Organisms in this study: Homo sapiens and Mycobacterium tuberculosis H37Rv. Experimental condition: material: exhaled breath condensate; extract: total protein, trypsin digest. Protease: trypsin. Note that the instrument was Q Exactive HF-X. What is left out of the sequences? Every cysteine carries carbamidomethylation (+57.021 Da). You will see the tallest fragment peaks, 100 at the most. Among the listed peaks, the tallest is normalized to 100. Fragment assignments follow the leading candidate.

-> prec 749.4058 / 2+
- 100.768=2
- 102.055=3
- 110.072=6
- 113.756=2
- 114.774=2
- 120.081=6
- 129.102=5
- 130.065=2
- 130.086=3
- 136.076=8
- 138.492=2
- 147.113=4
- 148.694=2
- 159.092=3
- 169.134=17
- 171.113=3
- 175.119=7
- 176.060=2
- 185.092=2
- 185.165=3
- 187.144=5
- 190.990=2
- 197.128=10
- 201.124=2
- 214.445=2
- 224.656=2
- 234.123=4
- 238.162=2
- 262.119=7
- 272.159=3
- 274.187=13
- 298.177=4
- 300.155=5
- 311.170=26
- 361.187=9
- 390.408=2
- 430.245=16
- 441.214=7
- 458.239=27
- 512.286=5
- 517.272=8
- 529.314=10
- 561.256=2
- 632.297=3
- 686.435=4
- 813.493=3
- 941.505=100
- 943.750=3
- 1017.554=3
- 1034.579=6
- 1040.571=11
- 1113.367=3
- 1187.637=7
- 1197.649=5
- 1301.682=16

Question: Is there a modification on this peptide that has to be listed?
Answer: No.

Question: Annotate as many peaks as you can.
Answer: 120.081 -> immonium F, 169.134 -> a(2), 175.119 -> y(1), 197.128 -> b(2), 234.123 -> int NF-CO, 262.119 -> int NF, 274.187 -> y(2), 311.170 -> b(3), 361.187 -> int VNF, 430.245 -> a(4), 441.214 -> b(4)-NH3, 458.239 -> b(4), 517.272 -> y(4), 632.297 -> y(5), 941.505 -> y(8), 1040.571 -> y(9), 1187.637 -> y(10), 1301.682 -> y(11)

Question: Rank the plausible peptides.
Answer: {"PVNFVPVIDQDVR": "firm"}

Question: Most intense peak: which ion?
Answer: Assignment for m/z 941.505: y(8), i.e. the last 8 residues (PVIDQDVR), charge 1+.

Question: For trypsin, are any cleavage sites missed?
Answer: No, none.

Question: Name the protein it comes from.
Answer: Probable fatty acid synthase Fas (Fatty acid synthetase) (fas, P95029, Mycobacterium tuberculosis), residues 842 to 854.